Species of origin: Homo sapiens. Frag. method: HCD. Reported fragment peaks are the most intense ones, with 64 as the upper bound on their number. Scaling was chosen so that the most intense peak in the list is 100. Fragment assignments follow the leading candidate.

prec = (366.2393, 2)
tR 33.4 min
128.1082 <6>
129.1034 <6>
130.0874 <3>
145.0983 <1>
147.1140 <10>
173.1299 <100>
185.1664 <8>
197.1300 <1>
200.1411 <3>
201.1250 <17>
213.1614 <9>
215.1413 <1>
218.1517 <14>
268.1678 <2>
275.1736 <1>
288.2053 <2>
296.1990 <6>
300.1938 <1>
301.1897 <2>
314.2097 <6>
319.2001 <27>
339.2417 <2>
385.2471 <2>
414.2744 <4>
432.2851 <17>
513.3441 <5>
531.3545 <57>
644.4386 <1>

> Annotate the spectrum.
129.1034 is y_1-H2O, 130.0874 is y_1-NH3, 147.1140 is y_1, 173.1299 is a_2, 185.1664 is int IV-CO, 197.1300 is int LT-H2O, 200.1411 is y_2-H2O, 201.1250 is b_2, 213.1614 is int IV, 215.1413 is int LT, 218.1517 is y_2, 300.1938 is b_3, 301.1897 is y_3-H2O, 314.2097 is y_6-NH3²⁺, 319.2001 is y_3, 385.2471 is int VLTA, 414.2744 is y_4-H2O, 432.2851 is y_4, 513.3441 is y_5-H2O, 531.3545 is y_5, 644.4386 is y_6

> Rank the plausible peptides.
SIVLTAK, 0.85 / SLVITAK, 0.15

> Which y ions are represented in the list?
y1, y2, y3, y4, y5 and y6.

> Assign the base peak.
The m/z 173.1299 peak is a_2, meaning the first 2 residues (SI), charge 1+, minus CO.

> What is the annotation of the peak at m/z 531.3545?
You are looking at y_5 at m/z 531.3545, which corresponds to the last 5 residues (VLTAK), charge 1+.

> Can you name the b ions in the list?
b2 and b3.